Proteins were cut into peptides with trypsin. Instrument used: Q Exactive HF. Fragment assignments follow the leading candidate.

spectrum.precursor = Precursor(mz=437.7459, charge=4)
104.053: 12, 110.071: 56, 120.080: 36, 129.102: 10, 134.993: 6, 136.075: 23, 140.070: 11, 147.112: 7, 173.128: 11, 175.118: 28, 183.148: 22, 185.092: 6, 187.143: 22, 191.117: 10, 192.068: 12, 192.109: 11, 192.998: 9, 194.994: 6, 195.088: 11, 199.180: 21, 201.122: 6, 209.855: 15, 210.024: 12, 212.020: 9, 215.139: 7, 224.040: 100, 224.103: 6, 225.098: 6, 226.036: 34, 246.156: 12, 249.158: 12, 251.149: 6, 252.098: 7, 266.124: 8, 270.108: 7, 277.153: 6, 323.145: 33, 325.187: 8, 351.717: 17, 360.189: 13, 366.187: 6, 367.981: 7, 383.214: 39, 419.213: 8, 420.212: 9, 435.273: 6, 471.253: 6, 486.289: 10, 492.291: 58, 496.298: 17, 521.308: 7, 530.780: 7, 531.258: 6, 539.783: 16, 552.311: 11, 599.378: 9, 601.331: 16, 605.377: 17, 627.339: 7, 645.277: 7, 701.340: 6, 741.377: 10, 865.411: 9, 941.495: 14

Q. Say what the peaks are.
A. y1 at 175.118 | y2 at 246.156 | y3 at 383.214 | y3 2+ at 192.109 | y4 at 496.298 | y5 at 627.339 | y6 at 741.377 | y8 at 941.495 | y8 2+ at 471.253 | y9 2+ at 539.783 | y9 3+ at 360.189 | y3-NH3 at 366.187 | y9-H2O 2+ at 530.780 | b3-H2O at 325.187 | b10-H2O 2+ at 552.311 | imm(M) at 104.053 | imm(H) at 110.071

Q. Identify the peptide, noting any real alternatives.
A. QTLLTLHSLNMLHAR
Est. probability: 99%
Other contenders: n/a

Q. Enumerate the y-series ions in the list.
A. y1, y2, y3, y4, y5, y6, y8 and y9.

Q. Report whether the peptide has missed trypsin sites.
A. Missed cleavages: none.

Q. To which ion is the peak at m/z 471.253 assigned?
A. The identity of the m/z 471.253 peak is y8 2+: the last 8 residues (SLNMLHAR), charge 2+.

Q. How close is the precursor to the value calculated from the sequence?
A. We calculate m/z 437.7464, so the error is -1.0 ppm.